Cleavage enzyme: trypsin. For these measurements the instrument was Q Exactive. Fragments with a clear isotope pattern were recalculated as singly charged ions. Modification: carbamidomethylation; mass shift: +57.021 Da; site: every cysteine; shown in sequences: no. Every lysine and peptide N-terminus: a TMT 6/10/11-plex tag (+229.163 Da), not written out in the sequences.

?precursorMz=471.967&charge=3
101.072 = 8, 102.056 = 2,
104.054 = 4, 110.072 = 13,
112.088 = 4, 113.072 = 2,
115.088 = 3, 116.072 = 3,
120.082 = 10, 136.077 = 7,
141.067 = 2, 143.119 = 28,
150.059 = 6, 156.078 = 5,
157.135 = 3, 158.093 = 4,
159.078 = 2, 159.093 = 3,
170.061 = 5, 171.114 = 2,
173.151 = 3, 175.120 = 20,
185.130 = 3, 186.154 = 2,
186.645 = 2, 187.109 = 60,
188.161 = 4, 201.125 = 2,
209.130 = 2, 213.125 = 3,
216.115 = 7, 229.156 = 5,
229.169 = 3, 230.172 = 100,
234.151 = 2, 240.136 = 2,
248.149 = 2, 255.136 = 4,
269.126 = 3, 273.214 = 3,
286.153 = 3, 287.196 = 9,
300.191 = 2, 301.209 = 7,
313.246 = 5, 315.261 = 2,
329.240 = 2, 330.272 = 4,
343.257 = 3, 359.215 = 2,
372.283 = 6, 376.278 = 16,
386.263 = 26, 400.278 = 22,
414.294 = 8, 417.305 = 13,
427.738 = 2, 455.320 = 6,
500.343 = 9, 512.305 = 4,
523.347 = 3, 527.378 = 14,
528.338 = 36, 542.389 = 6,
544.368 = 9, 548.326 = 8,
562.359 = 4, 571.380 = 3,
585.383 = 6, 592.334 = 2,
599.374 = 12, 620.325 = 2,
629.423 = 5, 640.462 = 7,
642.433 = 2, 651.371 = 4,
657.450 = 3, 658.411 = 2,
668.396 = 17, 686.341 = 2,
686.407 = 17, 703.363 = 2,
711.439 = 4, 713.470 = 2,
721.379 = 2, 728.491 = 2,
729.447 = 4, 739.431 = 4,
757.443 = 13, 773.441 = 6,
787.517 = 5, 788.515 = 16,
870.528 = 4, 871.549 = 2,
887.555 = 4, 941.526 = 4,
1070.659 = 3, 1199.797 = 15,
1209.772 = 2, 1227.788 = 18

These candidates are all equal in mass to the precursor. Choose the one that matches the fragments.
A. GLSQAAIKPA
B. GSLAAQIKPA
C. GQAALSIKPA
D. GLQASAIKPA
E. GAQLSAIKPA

GLQASAIKPA, candidate D.

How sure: 0.99
Peaks accounted for:
m/z 101.072: imm(Q)
m/z 187.109: y2
m/z 230.172: intact tag
m/z 287.196: b1
m/z 372.283: a2
m/z 400.278: b2
m/z 500.343: a3
m/z 528.338: b3
m/z 542.389: AIK internal
m/z 544.368: y3
m/z 571.380: a4
m/z 599.374: b4
m/z 629.423: SAIK internal
m/z 657.450: y4
m/z 658.411: a5
m/z 668.396: b5-H2O
m/z 686.407: b5
m/z 728.491: y5
m/z 729.447: a6
m/z 739.431: b6-H2O
m/z 757.443: b6
m/z 870.528: b7
m/z 1199.797: a8
m/z 1209.772: b8-H2O
m/z 1227.788: b8